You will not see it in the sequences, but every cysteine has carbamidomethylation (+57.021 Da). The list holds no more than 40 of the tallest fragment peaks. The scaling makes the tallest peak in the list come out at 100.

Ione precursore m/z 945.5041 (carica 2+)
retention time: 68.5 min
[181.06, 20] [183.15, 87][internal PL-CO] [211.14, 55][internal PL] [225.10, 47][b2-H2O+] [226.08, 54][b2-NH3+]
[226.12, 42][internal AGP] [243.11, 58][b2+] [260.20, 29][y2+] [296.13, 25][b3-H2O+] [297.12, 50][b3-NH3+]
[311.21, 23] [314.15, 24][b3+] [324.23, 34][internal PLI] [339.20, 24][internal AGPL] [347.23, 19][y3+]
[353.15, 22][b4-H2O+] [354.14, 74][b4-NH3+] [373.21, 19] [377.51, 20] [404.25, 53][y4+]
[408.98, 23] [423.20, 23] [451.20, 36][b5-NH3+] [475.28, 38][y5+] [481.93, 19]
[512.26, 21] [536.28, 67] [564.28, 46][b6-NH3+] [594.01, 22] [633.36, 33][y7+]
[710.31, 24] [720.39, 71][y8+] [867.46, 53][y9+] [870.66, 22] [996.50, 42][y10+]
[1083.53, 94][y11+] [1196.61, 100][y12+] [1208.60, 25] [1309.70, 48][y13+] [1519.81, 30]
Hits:
  QNAGPLILSEFSGTAGSLK | 99%
Modifications: none
Calculated monoisotopic mass: 1888.9894 Da
Error: +2.2 ppm
Explained intensity: 78%
Cleavages seen: 13 of 18
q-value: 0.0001
Source protein: Trehalose-phosphatase (MMYC01_201933, A0A175WCT4)
Protein's organism: Madurella mycetomatis
Residues whose order the peaks leave open: Q1-N2, G4-L6, G13-T14, L18-K19

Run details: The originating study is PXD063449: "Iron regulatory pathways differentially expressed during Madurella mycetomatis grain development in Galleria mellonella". Sampled organism(s): Madurella mycetomatis. Sample details: strain: MM55; material: mycelia; treatment: iron limitation; time: 7 days; medium: iron-deplete yeast nitrogen base with glucose and glutamine, pH 6.5; extract: SDS lysate, FASP tryptic digest. Digested with trypsin. Run on Q Exactive, fragmented with HCD.